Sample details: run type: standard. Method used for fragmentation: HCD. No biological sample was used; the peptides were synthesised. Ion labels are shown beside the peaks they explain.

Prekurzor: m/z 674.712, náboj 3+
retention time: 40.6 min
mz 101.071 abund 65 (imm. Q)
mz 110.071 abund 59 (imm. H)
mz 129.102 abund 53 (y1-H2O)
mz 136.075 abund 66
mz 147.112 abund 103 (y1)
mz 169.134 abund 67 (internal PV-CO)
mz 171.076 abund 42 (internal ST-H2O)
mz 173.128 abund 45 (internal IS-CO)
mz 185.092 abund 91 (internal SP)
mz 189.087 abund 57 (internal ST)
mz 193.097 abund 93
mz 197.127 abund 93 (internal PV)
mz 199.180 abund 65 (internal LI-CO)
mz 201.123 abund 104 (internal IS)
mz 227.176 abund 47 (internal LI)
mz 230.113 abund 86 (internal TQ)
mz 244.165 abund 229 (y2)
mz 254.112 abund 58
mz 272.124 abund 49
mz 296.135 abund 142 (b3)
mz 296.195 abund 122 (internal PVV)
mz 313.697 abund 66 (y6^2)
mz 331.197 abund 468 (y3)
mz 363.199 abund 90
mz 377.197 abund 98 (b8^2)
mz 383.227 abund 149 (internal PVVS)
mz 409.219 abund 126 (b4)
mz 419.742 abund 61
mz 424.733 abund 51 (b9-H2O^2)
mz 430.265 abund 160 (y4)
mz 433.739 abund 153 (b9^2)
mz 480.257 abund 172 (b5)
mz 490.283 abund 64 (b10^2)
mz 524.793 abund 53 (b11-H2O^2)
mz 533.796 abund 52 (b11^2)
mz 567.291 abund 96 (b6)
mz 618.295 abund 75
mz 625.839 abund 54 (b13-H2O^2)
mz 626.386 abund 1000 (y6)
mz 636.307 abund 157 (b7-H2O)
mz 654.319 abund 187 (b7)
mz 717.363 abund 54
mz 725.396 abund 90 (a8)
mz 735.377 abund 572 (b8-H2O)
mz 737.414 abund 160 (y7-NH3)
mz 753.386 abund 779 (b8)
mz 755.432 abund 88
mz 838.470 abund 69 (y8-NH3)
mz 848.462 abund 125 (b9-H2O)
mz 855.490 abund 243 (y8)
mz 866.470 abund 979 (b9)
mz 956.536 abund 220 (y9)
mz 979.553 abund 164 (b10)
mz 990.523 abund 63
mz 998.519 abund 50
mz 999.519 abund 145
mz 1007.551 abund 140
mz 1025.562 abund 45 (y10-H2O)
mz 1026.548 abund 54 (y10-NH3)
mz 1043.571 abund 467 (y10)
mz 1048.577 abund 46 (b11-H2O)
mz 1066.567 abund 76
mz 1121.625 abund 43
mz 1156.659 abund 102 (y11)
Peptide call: TGHLASSVLISTTQPVVSPK (99%)
Modified residues: none
Bonds covered: 15 of 19
Residues whose order the peaks leave open: T1-H3, T13-Q14, P15-V16